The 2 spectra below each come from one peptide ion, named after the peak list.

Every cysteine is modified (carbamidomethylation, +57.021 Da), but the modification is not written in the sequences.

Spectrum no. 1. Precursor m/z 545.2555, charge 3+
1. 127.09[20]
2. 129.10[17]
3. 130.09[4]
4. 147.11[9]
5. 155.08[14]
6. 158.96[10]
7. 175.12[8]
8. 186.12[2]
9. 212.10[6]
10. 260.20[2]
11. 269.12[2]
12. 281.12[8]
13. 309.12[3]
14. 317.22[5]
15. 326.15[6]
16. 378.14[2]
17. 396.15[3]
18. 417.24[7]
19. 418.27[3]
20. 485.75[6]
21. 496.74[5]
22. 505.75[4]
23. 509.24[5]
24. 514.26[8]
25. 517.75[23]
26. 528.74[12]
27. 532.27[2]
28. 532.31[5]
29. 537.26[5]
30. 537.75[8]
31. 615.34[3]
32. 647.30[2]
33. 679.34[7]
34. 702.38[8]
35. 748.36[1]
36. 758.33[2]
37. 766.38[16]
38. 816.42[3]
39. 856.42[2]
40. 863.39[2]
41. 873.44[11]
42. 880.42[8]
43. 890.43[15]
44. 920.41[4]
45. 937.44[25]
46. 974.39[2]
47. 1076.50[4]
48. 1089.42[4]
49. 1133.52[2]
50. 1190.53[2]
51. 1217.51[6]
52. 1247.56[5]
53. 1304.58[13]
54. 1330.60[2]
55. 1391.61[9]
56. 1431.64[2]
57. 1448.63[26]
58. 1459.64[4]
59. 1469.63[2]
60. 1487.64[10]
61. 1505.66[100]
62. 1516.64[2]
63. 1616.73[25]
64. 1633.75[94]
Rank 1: KGGSGGGGGESRDDIER
Confidence in the match: almost certain
Theoretical neutral mass: 1632.7452 Da
Backbone bonds with an ion: 14 of 16
Order not fixed by the main ion series: G9-E10, S11-R12
Fragment assignments:
y1 +R	175.12
y3 +IE	417.24
y4 +D	532.27
y5 +D	647.30
y7 +SR	890.43
y9 +GE	1076.50
y10 +G	1133.52
y11 +G	1190.53
y12 +G	1247.56
y13 +G	1304.58
y14 +S	1391.61
y15 +G	1448.63
y16 +G	1505.66
b2 +KG	186.12
b14	1217.51
b15 +I	1330.60
b16 +E	1459.64
y4-H2O	514.26
y16-H2O	1487.64
a16	1431.64
p	1633.75

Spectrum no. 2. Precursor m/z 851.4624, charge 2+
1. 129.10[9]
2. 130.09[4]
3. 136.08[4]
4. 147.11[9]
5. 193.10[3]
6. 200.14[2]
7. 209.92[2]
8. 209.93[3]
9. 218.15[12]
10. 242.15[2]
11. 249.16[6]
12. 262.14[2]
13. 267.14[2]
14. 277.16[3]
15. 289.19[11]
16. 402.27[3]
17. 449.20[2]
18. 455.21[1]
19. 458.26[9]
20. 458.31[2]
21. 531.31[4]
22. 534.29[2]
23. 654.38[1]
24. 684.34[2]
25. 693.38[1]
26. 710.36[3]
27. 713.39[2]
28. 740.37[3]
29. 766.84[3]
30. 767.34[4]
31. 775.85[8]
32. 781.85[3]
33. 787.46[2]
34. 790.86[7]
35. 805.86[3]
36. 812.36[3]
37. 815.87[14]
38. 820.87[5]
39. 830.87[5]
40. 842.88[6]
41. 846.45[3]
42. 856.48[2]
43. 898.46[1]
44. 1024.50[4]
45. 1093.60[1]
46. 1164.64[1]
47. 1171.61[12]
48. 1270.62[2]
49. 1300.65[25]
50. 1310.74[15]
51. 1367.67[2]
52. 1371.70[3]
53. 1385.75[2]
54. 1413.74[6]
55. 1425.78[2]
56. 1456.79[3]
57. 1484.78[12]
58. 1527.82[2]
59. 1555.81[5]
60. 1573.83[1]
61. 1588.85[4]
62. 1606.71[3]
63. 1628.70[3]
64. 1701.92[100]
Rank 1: IYDGIQRPLDEIAAK
Confidence in the match: almost certain
Theoretical neutral mass: 1700.9097 Da
Backbone bonds with an ion: 10 of 14
Order not fixed by the main ion series: I5-R7, P8-D10
Fragment assignments:
y1 +K	147.11
y2 +A	218.15
y3 +A	289.19
y4 +I	402.27
y5 +E	531.31
y8 +PLD	856.48
y12	1310.74
y13 +D	1425.78
y13++	713.39
y14 +Y	1588.85
b2 +IY	277.16
b4 +DG	449.20
b7 +IQR	846.45
b10 +PLD	1171.61
b11 +E	1300.65
b12 +I	1413.74
b13 +A	1484.78
b14 +A	1555.81
y1-H2O	129.10
y1-NH3	130.09
y2-H2O	200.14
a2	249.16
a13	1456.79
a14	1527.82
p	1701.92
int. PLDE	455.21
Y immonium	136.08

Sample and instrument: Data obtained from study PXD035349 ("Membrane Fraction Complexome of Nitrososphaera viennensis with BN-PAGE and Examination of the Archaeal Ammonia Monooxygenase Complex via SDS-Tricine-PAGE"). organism=Nitrososphaera viennensis EN76. The protein sample was treated with trypsin for digestion. Acquired on Q Exactive HF. Where isotope peaks gave a fragment's charge, it was converted to its singly charged m/z.